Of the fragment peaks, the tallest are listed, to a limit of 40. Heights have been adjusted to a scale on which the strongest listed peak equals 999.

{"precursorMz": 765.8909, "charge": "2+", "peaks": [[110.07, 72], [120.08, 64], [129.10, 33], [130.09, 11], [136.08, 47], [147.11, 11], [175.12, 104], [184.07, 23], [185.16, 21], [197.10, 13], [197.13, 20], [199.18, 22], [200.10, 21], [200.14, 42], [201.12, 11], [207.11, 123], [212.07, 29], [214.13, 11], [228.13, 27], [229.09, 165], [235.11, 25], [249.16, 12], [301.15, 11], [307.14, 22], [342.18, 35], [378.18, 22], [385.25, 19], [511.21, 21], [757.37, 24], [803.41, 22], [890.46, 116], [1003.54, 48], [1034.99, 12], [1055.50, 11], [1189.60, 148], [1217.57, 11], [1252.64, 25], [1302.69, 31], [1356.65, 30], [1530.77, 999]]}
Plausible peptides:
1. NNIGEISAEVEVTR 0.90
Monoisotopic mass: 1529.7686 Da | Precursor mass error: -0.9 ppm | Intensity explained: 71% | Source protein: Uncharacterized protein (NEMVEDRAFT_v1g236748, A7RYG0) | Species: Nematostella vectensis | Residues whose order the peaks leave open: G4-E5, A8-T13
Matched peaks: [(175.12, "y1"), (212.07, "b2-NH3"), (229.09, "b2"), (342.18, "b3"), (511.21, "b5-NH3"), (757.37, "precursor-NH3^2"), (803.41, "y7"), (890.46, "y8"), (1003.54, "y9"), (1189.60, "y11"), (1302.69, "y12"), (1356.65, "b13"), (1530.77, "precursor")]

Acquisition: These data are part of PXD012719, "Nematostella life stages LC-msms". Material from Nematostella vectensis was analysed. The digestion used trypsin. Recorded on Q Exactive. The peak lists were processed by MaxQuant, which moves fragments of known charge to their 1+ m/z.